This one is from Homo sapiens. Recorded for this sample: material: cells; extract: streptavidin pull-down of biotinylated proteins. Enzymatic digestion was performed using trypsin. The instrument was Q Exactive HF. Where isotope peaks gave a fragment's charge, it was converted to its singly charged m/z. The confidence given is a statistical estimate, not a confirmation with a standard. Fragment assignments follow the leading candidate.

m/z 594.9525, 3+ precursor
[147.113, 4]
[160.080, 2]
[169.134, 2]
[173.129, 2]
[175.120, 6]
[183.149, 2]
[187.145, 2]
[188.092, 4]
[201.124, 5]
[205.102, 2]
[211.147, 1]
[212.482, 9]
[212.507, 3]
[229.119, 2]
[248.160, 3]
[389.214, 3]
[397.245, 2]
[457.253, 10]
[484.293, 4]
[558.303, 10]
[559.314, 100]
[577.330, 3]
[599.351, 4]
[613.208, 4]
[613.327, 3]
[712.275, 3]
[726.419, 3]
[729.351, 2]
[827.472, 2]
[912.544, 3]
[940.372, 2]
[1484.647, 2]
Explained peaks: y1 at 175.120; y5 at 457.253; y6 at 558.303; b5 at 613.208; b6 at 712.275
Candidates, best first:
  MDNDHVIDATLTGGPAR 90%
Modified residues: none
Molecular formula: C73H119N23O27S
Calculated monoisotopic mass: 1781.8366 Da
Bonds covered: 5 of 16
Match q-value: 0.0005
From protein: Histone-lysine N-methyltransferase 2C (KMT2C, Q8NEZ4)
Organism: Homo sapiens
Measured neutral mass: 1781.836 Da
Residues the ladder does not order: M1-H5, I7-L11, G13-A16